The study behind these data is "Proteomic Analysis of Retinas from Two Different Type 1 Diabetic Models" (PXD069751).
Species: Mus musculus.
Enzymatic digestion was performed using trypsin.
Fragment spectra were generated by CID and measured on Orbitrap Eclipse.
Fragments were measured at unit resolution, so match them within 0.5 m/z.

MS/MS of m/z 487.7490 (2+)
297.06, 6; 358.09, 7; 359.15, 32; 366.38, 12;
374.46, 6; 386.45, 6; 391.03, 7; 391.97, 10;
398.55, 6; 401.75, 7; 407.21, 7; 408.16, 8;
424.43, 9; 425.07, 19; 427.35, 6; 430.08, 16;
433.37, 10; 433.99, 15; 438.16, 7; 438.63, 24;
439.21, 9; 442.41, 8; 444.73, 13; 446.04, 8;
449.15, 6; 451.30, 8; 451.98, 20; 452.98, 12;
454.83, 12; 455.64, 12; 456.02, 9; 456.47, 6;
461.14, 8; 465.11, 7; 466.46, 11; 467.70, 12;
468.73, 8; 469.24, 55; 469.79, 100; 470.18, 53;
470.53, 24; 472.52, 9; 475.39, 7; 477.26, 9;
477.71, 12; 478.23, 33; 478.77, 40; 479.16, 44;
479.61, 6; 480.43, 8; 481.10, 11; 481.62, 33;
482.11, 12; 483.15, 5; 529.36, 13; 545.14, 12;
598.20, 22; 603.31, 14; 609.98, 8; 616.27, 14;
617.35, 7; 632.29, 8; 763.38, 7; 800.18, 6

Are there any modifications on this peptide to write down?
None.

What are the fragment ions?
{"y4": 430.08, "y5 +V": 529.36, "b5": 446.04, "b6 +V": 545.14, "b9 +APS": 800.18, "b7-H2O": 598.20, "y3 or b4": 359.15, "y6 or b7": 616.27, "precursor-H2O++": 479.16}

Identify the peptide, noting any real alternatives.
AAESSVAPSR (99%)

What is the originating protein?
Small ribosomal subunit protein mS35 (Mrps35, Q8BJZ4), residues 268 to 277.

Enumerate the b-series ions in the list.
b5, b6 and b9.